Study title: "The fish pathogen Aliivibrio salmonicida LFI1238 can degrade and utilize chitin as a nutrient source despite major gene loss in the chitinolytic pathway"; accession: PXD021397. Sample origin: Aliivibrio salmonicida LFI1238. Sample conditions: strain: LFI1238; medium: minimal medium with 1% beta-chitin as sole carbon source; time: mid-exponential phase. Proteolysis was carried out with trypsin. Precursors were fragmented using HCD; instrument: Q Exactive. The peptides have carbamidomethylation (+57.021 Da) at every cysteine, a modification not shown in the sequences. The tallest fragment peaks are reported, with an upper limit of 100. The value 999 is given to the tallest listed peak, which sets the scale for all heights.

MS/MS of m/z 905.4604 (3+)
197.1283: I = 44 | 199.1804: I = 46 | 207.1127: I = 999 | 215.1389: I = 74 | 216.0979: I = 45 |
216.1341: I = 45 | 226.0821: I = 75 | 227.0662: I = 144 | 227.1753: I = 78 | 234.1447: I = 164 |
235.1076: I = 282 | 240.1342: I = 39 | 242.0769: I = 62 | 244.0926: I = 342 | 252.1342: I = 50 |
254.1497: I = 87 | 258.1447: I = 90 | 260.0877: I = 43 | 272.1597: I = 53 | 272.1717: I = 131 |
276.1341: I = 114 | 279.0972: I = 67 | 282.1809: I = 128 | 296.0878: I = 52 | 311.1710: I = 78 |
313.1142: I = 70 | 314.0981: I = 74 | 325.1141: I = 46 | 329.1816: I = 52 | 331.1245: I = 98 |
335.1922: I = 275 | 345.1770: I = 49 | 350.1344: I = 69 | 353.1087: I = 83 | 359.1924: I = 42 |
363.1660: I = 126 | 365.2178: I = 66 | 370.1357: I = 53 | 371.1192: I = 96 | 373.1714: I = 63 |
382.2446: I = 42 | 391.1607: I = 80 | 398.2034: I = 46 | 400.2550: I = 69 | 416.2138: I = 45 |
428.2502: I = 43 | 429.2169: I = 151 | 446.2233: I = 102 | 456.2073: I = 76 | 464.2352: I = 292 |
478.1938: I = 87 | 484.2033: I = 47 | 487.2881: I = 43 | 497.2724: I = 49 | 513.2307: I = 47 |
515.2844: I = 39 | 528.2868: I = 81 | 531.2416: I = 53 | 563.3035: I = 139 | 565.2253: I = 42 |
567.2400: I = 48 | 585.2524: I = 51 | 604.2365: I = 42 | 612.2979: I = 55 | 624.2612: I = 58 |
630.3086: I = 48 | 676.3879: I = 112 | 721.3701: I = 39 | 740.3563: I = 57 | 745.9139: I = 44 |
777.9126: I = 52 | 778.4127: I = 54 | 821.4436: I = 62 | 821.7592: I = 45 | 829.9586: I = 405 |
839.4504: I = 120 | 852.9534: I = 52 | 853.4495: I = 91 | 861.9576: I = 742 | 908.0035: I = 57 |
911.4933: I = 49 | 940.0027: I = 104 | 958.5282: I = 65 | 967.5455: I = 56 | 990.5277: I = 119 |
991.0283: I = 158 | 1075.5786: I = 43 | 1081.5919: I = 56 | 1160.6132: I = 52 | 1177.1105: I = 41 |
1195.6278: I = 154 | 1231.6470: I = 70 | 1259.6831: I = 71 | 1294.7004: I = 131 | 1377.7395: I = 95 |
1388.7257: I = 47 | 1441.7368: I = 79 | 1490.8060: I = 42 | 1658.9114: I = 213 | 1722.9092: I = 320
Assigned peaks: 234.1447 = y2, 335.1922 = y3, 464.2352 = y4, 563.3035 = y5, 676.3879 = y6, 839.4504 = y7, 967.5455 = y8, 1081.5919 = y9, 1195.6278 = y10, 1294.7004 = y11, 1441.7368 = y12, 721.3701 = y12(2+), 777.9126 = y13(2+), 1722.9092 = y15, 861.9576 = y15(2+), 911.4933 = y16(2+), 940.0027 = y17(2+), 990.5277 = y18(2+), 1075.5786 = y20(2+), 235.1076 = b2, 363.1660 = b3, 478.1938 = b4, 565.2253 = b5, 216.1341 = y2-H2O, 446.2233 = y4-H2O, 821.4436 = y7-H2O, 1377.7395 = y12-CH4SO, 745.9139 = y13-CH4SO(2+), 1658.9114 = y15-CH4SO, 829.9586 = y15-CH4SO(2+), 852.9534 = y15-H2O(2+), 853.4495 = y15-NH3(2+), 908.0035 = y17-CH4SO(2+), 958.5282 = y18-CH4SO(2+), 604.2365 = b6-H2O, 207.1127 = a2, 197.1283 = int. VP, 215.1389 = int. LT, 216.0979 = int. QD-CO, 240.1342 = int. SGL-H2O, 242.0769 = int. DSG-H2O, 244.0926 = int. QD, 254.1497 = int. GVP, 258.1447 = int. SGL, 260.0877 = int. DSG, 272.1597 = int. GLT, 276.1341 = int. FQ, 282.1809 = int. PAL, 313.1142 = int. QDS-H2O, 329.1816 = int. GLTG, 331.1245 = int. QDS, 359.1924 = int. SGLT, 373.1714 = int. DSGL, 391.1607 = int. FQD, 429.2169 = int. PALM(ox), 528.2868 = int. PALM(ox)V, 778.4127 = y13(2+) iso1, 991.0283 = y18(2+) iso1
Peptide candidates:
1. SFQDSGLTGVPALM(ox)VNNKYLVETSK (confident, 99%)
PTMs: oxidation on M14
Elemental formula: C119H192N30O40S
Error: -1.4 ppm
Bond coverage: 20 of 24
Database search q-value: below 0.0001